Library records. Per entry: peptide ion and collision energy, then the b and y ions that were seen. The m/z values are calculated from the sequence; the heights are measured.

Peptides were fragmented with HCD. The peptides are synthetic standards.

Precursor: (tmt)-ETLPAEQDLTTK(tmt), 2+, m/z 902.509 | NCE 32
359.213	37	b1
376.276	26	y1
460.260	70	b2
477.323	25	y2
573.345	100	b3
578.371	26	y3
616.340	11	y9²⁺
670.397	5	b4
672.882	3	y10²⁺
691.455	47	y4
741.434	11	b5
806.482	13	y5
870.477	17	b6
934.541	17	y6
998.536	6	b7
1063.583	11	y7
1113.562	31	b8
1134.620	7	y8
1226.647	8	b9
1231.673	99	y9
1327.694	6	b10
1344.757	10	y10
1428.742	4	b11
1445.805	12	y11

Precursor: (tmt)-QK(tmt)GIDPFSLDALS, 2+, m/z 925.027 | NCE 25
219.134	1	y2
358.229	2	b1
622.874	6	b7²⁺
666.390	7	b8²⁺
715.487	2	b2
722.932	14	b9²⁺
780.445	69	b10²⁺
815.964	97	b11²⁺
849.435	23	y8
872.506	100	b12²⁺
885.592	3	b4
1000.619	32	b5
1244.740	2	b7

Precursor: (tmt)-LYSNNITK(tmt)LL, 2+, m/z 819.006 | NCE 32
245.186	3	y2
343.254	55	b1
506.318	24	b2
593.350	10	b3
602.444	16	y3
696.916	84	b8²⁺
703.492	25	y4
707.393	7	b4
753.458	100	b9²⁺
816.576	10	y5
821.435	15	b5
930.619	9	y6
934.520	11	b6
1035.567	10	b7
1044.661	7	y7
1131.693	21	y8
1294.757	31	y9

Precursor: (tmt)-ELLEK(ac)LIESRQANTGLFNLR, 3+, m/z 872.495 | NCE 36
175.119	64	y1
288.203	13	y2
359.213	60	b1
360.214	8	y6²⁺
442.768	29	b5²⁺
472.297	37	b2
499.310	9	b6²⁺
549.314	12	y4
585.381	28	b3
688.873	100	y12²⁺
714.424	32	b4
719.420	21	y6
741.940	15	b10²⁺
820.468	14	y7
841.488	8	b12²⁺
866.479	32	y15²⁺
884.529	70	b5
898.509	10	b13²⁺
934.510	26	y8
951.531	25	y16²⁺
977.544	28	b15²⁺
997.613	44	b6
1005.548	16	y9
1016.053	19	y17²⁺
1034.086	25	b16²⁺
1072.595	15	y18²⁺
1110.697	15	b7
1129.137	21	y19²⁺
1133.606	22	y10
1221.184	18	b19²⁺

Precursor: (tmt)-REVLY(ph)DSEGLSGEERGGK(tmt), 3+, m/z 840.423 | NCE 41
258.161	5	b2²⁺
307.695	6	b3²⁺
323.714	36	y4²⁺
364.237	10	b4²⁺
376.276	29	y1
386.271	68	b1
388.235	67	y5²⁺
433.297	23	y2
481.267	16	y7²⁺
490.319	100	y3
515.314	29	b2
524.783	18	y8²⁺
543.265	27	b6²⁺
581.325	12	y9²⁺
586.781	9	b7²⁺
609.836	53	y10²⁺
614.382	18	b3
651.302	13	b8²⁺
674.357	9	y11²⁺
679.813	26	b9²⁺
717.873	64	y12²⁺
727.466	12	b4
961.526	7	y7
970.496	7	b5
1048.558	12	y8
1085.523	36	b6
1434.739	11	y12

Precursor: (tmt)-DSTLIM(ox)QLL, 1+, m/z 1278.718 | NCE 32
345.197	10	b1
373.245	1	y3
432.229	7	b2
520.280	2	y4
533.277	31	b3
646.361	84	b4
759.445	100	b5
906.480	25	b6
1034.539	28	b7
1147.623	18	b8

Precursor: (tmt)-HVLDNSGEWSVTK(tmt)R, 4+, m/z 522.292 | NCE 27
175.119	5	y1
184.118	5	b1²⁺
233.652	17	b2²⁺
290.194	19	b3²⁺
317.216	4	y3²⁺
335.873	1	y6³⁺
347.708	61	b4²⁺
366.750	4	y4²⁺
367.229	64	b1
404.729	33	b5²⁺
410.266	19	y5²⁺
426.905	2	y9³⁺
448.245	23	b6²⁺
464.919	1	y10³⁺
466.298	81	b2
476.756	2	b7²⁺
503.306	55	y6²⁺
540.956	4	y12³⁺
541.277	8	b8²⁺
567.827	21	y7²⁺
579.382	14	b3
596.338	100	y8²⁺
639.854	63	y9²⁺
694.409	17	b4
696.875	62	y10²⁺
754.389	92	y11²⁺
808.451	4	b5
810.931	11	y12²⁺

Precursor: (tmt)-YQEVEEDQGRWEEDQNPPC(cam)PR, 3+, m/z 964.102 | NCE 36
175.119	13	y1
272.172	12	y2
313.658	7	y5²⁺
393.234	21	b1
521.292	16	b2
529.255	10	y4
626.308	71	y5
650.335	26	b3
732.352	10	b10²⁺
749.403	21	b4
868.409	68	y7
878.446	24	b5
884.895	100	y14²⁺
889.913	9	b12²⁺
954.434	11	b13²⁺
1007.488	19	b6
1011.948	74	b14²⁺
1075.977	10	b15²⁺
1112.479	17	y9
1120.985	11	y18²⁺
1122.515	52	b7
1132.998	35	b16²⁺
1185.506	10	y19²⁺
1427.601	14	y11

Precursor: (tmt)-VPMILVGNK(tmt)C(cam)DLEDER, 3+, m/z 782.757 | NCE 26
175.119	10	y1
304.162	100	y2
329.239	67	b1
419.188	5	y3
557.332	1	b3
647.319	1	y8²⁺
661.315	15	y5
670.416	3	b4
704.340	1	y9²⁺
705.949	4	b9²⁺
732.851	4	y10²⁺
785.964	2	b10²⁺
838.927	2	y12²⁺
843.478	23	b11²⁺
882.568	1	b6
895.469	1	y13²⁺
900.020	1	b12²⁺
964.541	4	b13²⁺
1009.516	42	y15²⁺
1022.055	49	b14²⁺
1086.576	4	b15²⁺